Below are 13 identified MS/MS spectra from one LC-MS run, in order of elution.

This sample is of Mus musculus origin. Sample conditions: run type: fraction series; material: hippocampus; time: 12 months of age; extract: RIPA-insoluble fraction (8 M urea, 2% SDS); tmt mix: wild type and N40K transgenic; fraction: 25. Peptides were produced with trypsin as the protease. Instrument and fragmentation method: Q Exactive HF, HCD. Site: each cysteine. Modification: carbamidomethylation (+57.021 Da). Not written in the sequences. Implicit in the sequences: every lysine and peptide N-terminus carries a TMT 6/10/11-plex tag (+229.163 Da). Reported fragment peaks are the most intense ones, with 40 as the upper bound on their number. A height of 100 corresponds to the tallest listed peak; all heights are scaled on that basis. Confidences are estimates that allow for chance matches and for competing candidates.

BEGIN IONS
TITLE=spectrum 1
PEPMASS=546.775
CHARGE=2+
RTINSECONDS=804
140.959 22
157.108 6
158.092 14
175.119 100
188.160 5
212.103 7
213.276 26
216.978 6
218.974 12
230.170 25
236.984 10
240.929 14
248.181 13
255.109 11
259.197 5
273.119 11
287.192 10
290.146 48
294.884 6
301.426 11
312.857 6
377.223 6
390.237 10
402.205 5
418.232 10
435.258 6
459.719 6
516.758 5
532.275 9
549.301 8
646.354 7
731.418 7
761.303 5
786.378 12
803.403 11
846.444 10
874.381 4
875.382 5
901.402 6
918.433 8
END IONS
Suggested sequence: GMNRDDR
Certainty: 0.98
Mods: only the fixed ones | Chemical formula: C39[13C]4H74N15[15N]O15S | Share of listed intensity explained: 58% | Taxon: Mus musculus | Observed mass: 1091.535 Da | Residues whose order the peaks leave open: R4-D5
Ions assigned: y1 = 175.119, y2 = 290.146, b1 = 287.192, b2 = 418.232, b3 = 532.275, b5 = 803.403, b5^2 = 402.205, b6 = 918.433, b6^2 = 459.719, y1-H2O = 157.108, y1-NH3 = 158.092, y2-NH3 = 273.119, b5-NH3 = 786.378, b6-NH3 = 901.402, a1 = 259.197, a2 = 390.237, cleaved tag = 230.170

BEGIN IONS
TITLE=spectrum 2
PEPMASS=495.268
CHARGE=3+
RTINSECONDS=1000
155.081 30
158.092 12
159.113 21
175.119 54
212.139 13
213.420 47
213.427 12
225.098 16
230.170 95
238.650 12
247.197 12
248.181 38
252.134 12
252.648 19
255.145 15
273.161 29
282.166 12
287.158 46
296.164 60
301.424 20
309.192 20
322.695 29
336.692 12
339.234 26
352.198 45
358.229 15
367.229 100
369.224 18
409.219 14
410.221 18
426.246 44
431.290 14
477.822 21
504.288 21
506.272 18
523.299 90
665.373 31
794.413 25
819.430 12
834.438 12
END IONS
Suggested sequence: HHSVEAAPGPPR
Certainty: 0.90
Mods: only the fixed ones | Chemical formula: C62[13C]4H103N20[15N]O18 | Share of listed intensity explained: 72% | Taxon: Mus musculus | Observed mass: 1482.782 Da | Residues whose order the peaks leave open: none
Ions assigned: y1 = 175.119, y3 = 369.224, y4 = 426.246, y5 = 523.299, y7 = 665.373, y8 = 794.413, b1 = 367.229, b2 = 504.288, b2^2 = 252.648, b3^2 = 296.164, b5 = 819.430, b5^2 = 410.221, y1-NH3 = 158.092, y2-NH3 = 255.145, y3-NH3 = 352.198, y4-NH3 = 409.219, y5-NH3 = 506.272, b3-H2O^2 = 287.158, b4-H2O^2 = 336.692, a1 = 339.234, int PG = 155.081, int HS = 225.098, int PGP = 252.134, cleaved tag = 230.170

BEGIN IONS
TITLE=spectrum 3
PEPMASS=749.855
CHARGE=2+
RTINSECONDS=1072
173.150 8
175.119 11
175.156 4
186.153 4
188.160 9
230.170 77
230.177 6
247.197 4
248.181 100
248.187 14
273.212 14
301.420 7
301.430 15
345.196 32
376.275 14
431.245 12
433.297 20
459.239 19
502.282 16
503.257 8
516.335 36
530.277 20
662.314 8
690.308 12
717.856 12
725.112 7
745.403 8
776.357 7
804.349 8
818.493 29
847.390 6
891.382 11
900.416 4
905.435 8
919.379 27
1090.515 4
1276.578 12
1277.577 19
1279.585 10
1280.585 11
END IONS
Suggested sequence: DNACNDM[+15.9949]GK
Certainty: 0.99
Mods: oxidation on M7 | Chemical formula: C53[13C]8H101N15[15N]2O22S2 | Share of listed intensity explained: 54% | Taxon: Mus musculus | Observed mass: 1497.695 Da | Residues whose order the peaks leave open: none
Ions assigned: y1 = 376.275, y2 = 433.297, b1 = 345.196, b2 = 459.239, b3 = 530.277, b4 = 690.308, b5 = 804.349, b6 = 919.379, y3-CH4SO = 516.335, y5-CH4SO = 745.403, y6-CH4SO = 905.435, y8-CH4SO = 1090.515, a2 = 431.245, a3 = 502.282, a4 = 662.314, a5 = 776.357, a6 = 891.382, precursor-CH4SO^2 = 717.856, cleaved tag = 230.170

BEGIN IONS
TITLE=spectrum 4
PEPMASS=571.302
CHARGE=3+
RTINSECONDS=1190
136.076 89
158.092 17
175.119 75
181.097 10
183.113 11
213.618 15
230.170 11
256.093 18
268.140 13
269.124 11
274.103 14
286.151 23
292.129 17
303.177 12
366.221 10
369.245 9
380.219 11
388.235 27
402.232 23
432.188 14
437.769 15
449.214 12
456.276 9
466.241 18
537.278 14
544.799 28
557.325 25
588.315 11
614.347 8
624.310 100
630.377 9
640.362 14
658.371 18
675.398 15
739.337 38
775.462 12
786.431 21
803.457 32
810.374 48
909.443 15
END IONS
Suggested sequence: RSTTQVADSAYQR
Certainty: 0.99
Mods: only the fixed ones | Chemical formula: C68[13C]4H119N22[15N]O25 | Share of listed intensity explained: 80% | Taxon: Mus musculus | Observed mass: 1710.884 Da | Residues whose order the peaks leave open: R1-T4
Ions assigned: y1 = 175.119, y2 = 303.177, y3 = 466.241, y4 = 537.278, y5 = 624.310, y6 = 739.337, y7 = 810.374, y8 = 909.443, b4 = 675.398, b5 = 803.457, b5^2 = 402.232, b8^2 = 544.799, b9^2 = 588.315, y1-NH3 = 158.092, y2-NH3 = 286.151, y3-NH3 = 449.214, b2-NH3 = 456.276, b3-NH3 = 557.325, b4-NH3 = 658.371, b5-NH3 = 786.431, a5 = 775.462, int ADS-H2O = 256.093, int ADS = 274.103, int YQ = 292.129, Imm-Y = 136.076, cleaved tag = 230.170

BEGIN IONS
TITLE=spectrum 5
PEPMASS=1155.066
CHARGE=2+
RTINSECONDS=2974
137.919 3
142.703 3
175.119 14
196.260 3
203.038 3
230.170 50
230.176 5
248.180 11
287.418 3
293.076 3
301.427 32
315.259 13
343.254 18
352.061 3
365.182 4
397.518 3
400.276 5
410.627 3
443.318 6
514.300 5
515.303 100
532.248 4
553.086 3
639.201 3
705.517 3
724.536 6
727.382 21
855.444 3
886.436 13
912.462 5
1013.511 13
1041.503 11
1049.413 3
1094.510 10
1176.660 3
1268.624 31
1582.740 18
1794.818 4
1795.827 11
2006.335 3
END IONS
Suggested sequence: LGDPDGAGEPPSTPSGLGAGGDR
Certainty: 0.90
Mods: only the fixed ones | Chemical formula: C93[13C]4H154N27[15N]O37 | Share of listed intensity explained: 71% | Taxon: Mus musculus | Observed mass: 2308.117 Da | Residues whose order the peaks leave open: P4-D5, G6-A7, P10-T13, P14-L17, G18-D22
Ions assigned: y1 = 175.119, y6 = 532.248, y10 = 886.436, y14 = 1268.624, y18 = 1582.740, y20 = 1794.818, b1 = 343.254, b2 = 400.276, b3 = 515.303, b5 = 727.382, b7 = 855.444, b8 = 912.462, b9 = 1041.503, a1 = 315.259, a9 = 1013.511, cleaved tag = 230.170

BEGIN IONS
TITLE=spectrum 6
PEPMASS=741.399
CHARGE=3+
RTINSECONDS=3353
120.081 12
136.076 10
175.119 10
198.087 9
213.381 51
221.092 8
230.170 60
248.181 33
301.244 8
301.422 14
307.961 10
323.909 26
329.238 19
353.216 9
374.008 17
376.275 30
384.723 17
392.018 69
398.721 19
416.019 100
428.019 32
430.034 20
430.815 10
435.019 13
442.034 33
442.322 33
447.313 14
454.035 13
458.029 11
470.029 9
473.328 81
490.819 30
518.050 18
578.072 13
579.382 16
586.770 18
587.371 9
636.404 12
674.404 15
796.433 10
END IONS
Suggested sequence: VLHGCVYGAQSFSNPK
Certainty: 0.99
Mods: only the fixed ones | Chemical formula: C94[13C]8H158N24[15N]2O27S | Share of listed intensity explained: 35% | Taxon: Mus musculus | Observed mass: 2221.175 Da | Residues whose order the peaks leave open: V6-F12
Ions assigned: y1 = 376.275, y2 = 473.328, y3 = 587.371, y4 = 674.404, b1 = 329.238, b2 = 442.322, b3 = 579.382, b4 = 636.404, b5 = 796.433, b5^2 = 398.721, a1 = 301.244, Imm-F = 120.081, Imm-Y = 136.076, cleaved tag = 230.170

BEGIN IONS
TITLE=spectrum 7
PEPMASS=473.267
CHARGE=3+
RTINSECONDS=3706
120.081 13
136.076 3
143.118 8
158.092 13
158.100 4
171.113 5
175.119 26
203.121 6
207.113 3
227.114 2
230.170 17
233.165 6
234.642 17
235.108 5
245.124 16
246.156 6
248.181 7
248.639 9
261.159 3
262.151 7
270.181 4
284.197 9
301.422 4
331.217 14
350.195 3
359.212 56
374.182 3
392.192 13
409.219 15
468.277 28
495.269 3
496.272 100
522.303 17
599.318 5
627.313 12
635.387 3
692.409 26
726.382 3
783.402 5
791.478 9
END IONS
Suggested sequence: EHMVGIIFSR
Certainty: 0.99
Mods: only the fixed ones | Chemical formula: C61[13C]4H105N16[15N]O16S | Share of listed intensity explained: 89% | Taxon: Mus musculus | Observed mass: 1416.779 Da | Residues whose order the peaks leave open: none
Ions assigned: y1 = 175.119, y2 = 262.151, y3 = 409.219, y4 = 522.303, y5 = 635.387, y6 = 692.409, y7 = 791.478, b1 = 359.212, b2 = 496.272, b2^2 = 248.639, b3 = 627.313, b4 = 726.382, b5 = 783.402, y1-NH3 = 158.092, y2-NH3 = 245.124, y3-NH3 = 392.192, a1 = 331.217, a2 = 468.277, a3 = 599.318, int GI-CO = 143.118, int GI = 171.113, int FS-CO = 207.113, int IF-CO = 233.165, int FS = 235.108, int IF = 261.159, int VGI = 270.181, int GII = 284.197, Imm-F = 120.081, cleaved tag = 230.170

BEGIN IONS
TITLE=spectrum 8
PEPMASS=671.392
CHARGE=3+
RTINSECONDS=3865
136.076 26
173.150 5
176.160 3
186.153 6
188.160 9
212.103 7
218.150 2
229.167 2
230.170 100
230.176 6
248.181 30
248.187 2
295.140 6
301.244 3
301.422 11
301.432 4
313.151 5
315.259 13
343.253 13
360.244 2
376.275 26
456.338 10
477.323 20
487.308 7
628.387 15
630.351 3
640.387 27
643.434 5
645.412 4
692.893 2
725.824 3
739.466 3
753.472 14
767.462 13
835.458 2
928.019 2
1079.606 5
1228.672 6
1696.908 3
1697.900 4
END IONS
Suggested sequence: LIGDRPNTYIYTK
Certainty: 0.99
Mods: only the fixed ones | Chemical formula: C87[13C]8H152N20[15N]2O25 | Share of listed intensity explained: 73% | Taxon: Mus musculus | Observed mass: 2011.154 Da | Residues whose order the peaks leave open: G3-D4, P6-Y9
Ions assigned: y1 = 376.275, y2 = 477.323, y3 = 640.387, y4 = 753.472, y8 = 1228.672, y9^2 = 692.893, y12^2 = 835.458, b1 = 343.253, b2 = 456.338, b4 = 628.387, b9^2 = 630.351, b5-NH3 = 767.462, b8-NH3 = 1079.606, a1 = 315.259, int PN = 212.103, int PNT-H2O = 295.140, int PNT = 313.151, Imm-Y = 136.076, cleaved tag = 230.170

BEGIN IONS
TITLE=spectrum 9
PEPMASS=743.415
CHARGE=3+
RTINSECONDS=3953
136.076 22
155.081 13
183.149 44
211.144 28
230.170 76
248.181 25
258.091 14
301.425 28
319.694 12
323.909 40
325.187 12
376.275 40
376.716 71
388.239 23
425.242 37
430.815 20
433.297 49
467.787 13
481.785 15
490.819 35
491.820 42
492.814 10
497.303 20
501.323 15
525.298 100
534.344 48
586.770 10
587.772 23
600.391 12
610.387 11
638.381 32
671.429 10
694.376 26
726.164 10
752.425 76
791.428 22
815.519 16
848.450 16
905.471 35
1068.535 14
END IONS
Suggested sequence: TGHINPLVVYGGPCTGK
Certainty: 0.99
Mods: only the fixed ones | Chemical formula: C94[13C]8H164N24[15N]2O27S | Share of listed intensity explained: 73% | Taxon: Mus musculus | Observed mass: 2227.223 Da | Residues whose order the peaks leave open: T1-G2
Ions assigned: y1 = 376.275, y2 = 433.297, y3 = 534.344, y4 = 694.376, y5 = 791.428, y6 = 848.450, y7 = 905.471, y8 = 1068.535, b2 = 388.239, b3 = 525.298, b4 = 638.381, b4^2 = 319.694, b5 = 752.425, b5^2 = 376.716, b6^2 = 425.242, b7^2 = 481.785, a3 = 497.303, a4 = 610.387, int GP = 155.081, int PL-CO = 183.149, int PL = 211.144, int PC = 258.091, int INP = 325.187, Imm-Y = 136.076, cleaved tag = 230.170

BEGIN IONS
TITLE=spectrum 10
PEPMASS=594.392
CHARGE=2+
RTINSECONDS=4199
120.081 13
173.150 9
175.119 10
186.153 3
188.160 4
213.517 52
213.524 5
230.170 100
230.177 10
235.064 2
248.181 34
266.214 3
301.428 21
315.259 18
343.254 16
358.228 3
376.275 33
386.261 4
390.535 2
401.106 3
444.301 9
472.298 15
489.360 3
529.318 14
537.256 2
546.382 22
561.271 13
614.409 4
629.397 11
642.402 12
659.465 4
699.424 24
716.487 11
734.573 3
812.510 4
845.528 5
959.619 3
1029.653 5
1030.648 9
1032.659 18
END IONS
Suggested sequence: LEGLGIK
Certainty: 0.99
Mods: only the fixed ones | Chemical formula: C49[13C]8H100N10[15N]2O14 | Share of listed intensity explained: 55% | Taxon: Mus musculus | Observed mass: 1186.769 Da | Residues whose order the peaks leave open: none
Ions assigned: y1 = 376.275, y2 = 489.360, y3 = 546.382, y4 = 659.465, y5 = 716.487, y6 = 845.528, b1 = 343.254, b2 = 472.298, b3 = 529.318, b4 = 642.402, b5 = 699.424, b6 = 812.510, a1 = 315.259, a2 = 444.301, a4 = 614.409, cleaved tag = 230.170

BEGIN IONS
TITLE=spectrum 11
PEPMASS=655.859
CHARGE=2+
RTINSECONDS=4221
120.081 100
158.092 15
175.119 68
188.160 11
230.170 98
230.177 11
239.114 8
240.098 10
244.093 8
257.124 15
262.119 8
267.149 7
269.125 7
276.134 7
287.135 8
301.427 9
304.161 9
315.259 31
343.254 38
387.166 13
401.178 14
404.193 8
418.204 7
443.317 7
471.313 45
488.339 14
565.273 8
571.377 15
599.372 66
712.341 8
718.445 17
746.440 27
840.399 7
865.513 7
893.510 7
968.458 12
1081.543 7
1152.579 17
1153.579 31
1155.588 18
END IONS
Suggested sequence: LQQFFNER
Certainty: 0.99
Mods: only the fixed ones | Chemical formula: C57[13C]4H92N15[15N]O16 | Share of listed intensity explained: 80% | Taxon: Mus musculus | Observed mass: 1309.703 Da | Residues whose order the peaks leave open: none
Ions assigned: y1 = 175.119, y2 = 304.161, y3 = 418.204, y4 = 565.273, y5 = 712.341, y6 = 840.399, y7 = 968.458, b1 = 343.254, b2 = 471.313, b3 = 599.372, b4 = 746.440, b5 = 893.510, y1-NH3 = 158.092, y2-NH3 = 287.135, y3-NH3 = 401.178, a1 = 315.259, a2 = 443.317, a3 = 571.377, a4 = 718.445, a5 = 865.513, int NE = 244.093, int QQ = 257.124, int FN = 262.119, int QF = 276.134, int QQF = 404.193, Imm-F = 120.081, cleaved tag = 230.170

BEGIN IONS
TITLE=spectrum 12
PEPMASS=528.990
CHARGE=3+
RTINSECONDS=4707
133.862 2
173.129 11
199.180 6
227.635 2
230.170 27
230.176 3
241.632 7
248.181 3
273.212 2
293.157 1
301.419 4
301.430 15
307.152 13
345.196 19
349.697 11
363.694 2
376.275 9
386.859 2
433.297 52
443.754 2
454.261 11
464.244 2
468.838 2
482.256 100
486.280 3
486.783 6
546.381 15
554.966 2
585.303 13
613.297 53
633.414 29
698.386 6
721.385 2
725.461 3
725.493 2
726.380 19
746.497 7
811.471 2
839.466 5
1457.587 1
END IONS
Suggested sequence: DHMILISIGK
Certainty: 0.99
Mods: only the fixed ones | Chemical formula: C66[13C]8H127N15[15N]2O18S | Share of listed intensity explained: 82% | Taxon: Mus musculus | Observed mass: 1583.948 Da | Residues whose order the peaks leave open: none
Ions assigned: y1 = 376.275, y2 = 433.297, y3 = 546.381, y4 = 633.414, y5 = 746.497, b1 = 345.196, b2 = 482.256, b2^2 = 241.632, b3 = 613.297, b3^2 = 307.152, b4 = 726.380, b4^2 = 363.694, b5 = 839.466, b2-H2O = 464.244, a2 = 454.261, a3 = 585.303, a4 = 698.386, a5 = 811.471, cleaved tag = 230.170

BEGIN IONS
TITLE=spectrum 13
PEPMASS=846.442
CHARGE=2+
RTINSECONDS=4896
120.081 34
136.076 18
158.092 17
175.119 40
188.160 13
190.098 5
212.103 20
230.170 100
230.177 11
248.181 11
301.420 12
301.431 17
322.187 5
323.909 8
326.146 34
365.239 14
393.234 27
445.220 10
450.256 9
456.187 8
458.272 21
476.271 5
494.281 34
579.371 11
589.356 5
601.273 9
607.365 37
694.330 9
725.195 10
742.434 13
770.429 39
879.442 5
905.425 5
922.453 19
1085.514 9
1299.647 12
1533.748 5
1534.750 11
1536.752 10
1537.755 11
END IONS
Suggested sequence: YTLYPNNFQFR
Certainty: 0.99
Mods: only the fixed ones | Chemical formula: C78[13C]4H115N18[15N]O20 | Share of listed intensity explained: 75% | Taxon: Mus musculus | Observed mass: 1690.869 Da | Residues whose order the peaks leave open: P5-Q9
Ions assigned: y1 = 175.119, y2 = 322.187, y7 = 922.453, y8 = 1085.514, y10 = 1299.647, b1 = 393.234, b2 = 494.281, b3 = 607.365, b4 = 770.429, y1-NH3 = 158.092, y5-NH3 = 694.330, y7-NH3 = 905.425, b2-H2O = 476.271, b3-H2O = 589.356, a1 = 365.239, a3 = 579.371, a4 = 742.434, int PN = 212.103, int PNN = 326.146, int PNNFQ = 601.273, Imm-F = 120.081, Imm-Y = 136.076, cleaved tag = 230.170